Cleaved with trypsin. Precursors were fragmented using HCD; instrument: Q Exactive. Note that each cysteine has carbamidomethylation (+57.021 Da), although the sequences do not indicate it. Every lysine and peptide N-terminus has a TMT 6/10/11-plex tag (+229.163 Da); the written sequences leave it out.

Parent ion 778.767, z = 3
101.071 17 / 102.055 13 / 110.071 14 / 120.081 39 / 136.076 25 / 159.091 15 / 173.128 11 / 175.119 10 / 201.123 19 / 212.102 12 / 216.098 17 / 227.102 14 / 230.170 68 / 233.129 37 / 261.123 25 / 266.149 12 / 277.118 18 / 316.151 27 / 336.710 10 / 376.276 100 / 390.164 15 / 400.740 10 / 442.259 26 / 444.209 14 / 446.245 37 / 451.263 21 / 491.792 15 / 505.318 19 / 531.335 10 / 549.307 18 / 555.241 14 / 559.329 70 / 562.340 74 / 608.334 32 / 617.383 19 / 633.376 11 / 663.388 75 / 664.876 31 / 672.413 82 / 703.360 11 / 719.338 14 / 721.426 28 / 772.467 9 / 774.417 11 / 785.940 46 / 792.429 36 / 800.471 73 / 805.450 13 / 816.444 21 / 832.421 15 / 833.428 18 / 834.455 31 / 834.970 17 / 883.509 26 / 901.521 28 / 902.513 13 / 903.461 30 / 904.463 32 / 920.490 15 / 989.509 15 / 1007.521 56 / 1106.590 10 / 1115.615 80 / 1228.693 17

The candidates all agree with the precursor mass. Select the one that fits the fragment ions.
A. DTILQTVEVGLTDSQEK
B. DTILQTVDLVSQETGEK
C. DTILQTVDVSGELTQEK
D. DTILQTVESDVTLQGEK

Option B: DTILQTVDLVSQETGEK. Matched ions (b and y): 10 for A, 15 for B, 9 for C and 8 for D.

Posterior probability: 99%
Peaks accounted for: 376.276 -> y1, 672.413 -> b4, 1115.615 -> b8, 663.388 -> y4, 562.340 -> y3, 800.471 -> b5, 559.329 -> b3, 230.170 -> whole tag, 1007.521 -> y7, 446.245 -> b2, 792.429 -> y5, 904.463 -> y6-NH3 isotope, 903.461 -> y6-NH3, 901.521 -> b6, 316.151 -> internal TVD, 883.509 -> b6-H2O, 505.318 -> y2, 201.123 -> internal TV, 216.098 -> internal SQ, 1228.693 -> b9, 101.071 -> immonium Q, 920.490 -> y6, 989.509 -> y7-H2O, 444.209 -> internal QTVD, 102.055 -> immonium E, 774.417 -> y5-H2O, 173.128 -> internal TV-CO, 531.335 -> a3, 1106.590 -> y8